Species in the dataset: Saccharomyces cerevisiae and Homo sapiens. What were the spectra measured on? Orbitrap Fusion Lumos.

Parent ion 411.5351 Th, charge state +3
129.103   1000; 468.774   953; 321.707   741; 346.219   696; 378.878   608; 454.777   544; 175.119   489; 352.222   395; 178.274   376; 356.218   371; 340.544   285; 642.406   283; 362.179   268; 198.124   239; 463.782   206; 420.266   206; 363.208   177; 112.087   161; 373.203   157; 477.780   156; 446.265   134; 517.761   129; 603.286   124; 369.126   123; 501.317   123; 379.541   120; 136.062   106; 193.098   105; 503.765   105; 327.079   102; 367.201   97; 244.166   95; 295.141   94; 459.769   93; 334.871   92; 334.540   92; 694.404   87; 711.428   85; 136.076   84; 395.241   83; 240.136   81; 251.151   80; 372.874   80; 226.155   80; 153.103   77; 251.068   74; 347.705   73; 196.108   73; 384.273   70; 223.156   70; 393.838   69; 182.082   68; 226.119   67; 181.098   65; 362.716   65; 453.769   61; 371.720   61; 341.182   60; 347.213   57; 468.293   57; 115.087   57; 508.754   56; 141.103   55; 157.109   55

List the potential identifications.
KS[Phospho]KS[Phospho]PTLRR
Confidence: confident, 99%
Next best: n/a

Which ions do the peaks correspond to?
112.09: imm. R-NH3
157.11: y1-H2O
175.12: y1
198.12: b2-H3PO4
321.71: y5 2+
356.22: y6-H3PO4 2+
378.88: precursor-H3PO4 3+
420.27: y7-H3PO4 2+
468.29: internal PTLR
503.77: y8-H3PO4 2+
642.41: y5
711.43: y6-H3PO4

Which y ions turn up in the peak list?
y1 and y5.

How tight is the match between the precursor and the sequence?
A theoretical m/z of 411.5353 puts the error at -0.4 ppm.

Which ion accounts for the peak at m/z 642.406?
The ion at m/z 642.406 is y5, corresponding to the last 5 residues (PTLRR), charge 1+.